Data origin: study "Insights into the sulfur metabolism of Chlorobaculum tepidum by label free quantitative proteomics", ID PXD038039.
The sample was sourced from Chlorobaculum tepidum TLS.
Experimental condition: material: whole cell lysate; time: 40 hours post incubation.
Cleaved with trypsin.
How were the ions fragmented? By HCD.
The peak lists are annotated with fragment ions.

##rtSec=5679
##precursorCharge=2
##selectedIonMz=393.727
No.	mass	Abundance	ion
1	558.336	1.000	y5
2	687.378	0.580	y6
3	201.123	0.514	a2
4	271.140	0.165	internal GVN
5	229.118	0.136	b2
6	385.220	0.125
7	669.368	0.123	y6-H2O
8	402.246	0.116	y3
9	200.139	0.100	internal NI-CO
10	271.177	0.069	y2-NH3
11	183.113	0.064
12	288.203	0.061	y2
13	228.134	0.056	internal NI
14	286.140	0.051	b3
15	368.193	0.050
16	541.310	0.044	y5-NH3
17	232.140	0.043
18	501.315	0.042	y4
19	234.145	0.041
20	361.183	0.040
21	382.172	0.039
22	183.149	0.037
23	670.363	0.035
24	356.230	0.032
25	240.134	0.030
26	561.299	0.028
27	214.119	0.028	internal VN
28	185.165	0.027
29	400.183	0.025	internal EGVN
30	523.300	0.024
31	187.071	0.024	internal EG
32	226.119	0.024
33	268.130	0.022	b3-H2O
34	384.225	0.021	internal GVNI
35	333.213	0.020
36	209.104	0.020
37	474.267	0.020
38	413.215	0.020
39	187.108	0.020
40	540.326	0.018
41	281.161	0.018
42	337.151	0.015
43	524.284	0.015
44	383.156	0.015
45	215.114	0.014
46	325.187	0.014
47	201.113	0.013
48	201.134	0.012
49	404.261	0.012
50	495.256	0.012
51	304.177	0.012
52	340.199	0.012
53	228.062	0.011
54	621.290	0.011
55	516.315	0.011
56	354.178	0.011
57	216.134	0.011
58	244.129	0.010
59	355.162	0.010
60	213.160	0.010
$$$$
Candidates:
1. VEGVNIR	firm, 99%
Share of listed intensity explained: 76%
Protein match: Large ribosomal subunit protein uL24 (rplX, Q8KAI3)
Residues: 44-50
Protein's organism: Chlorobaculum tepidum
Precursor neutral mass: 785.439 Da
Termini: one end was not made by the enzyme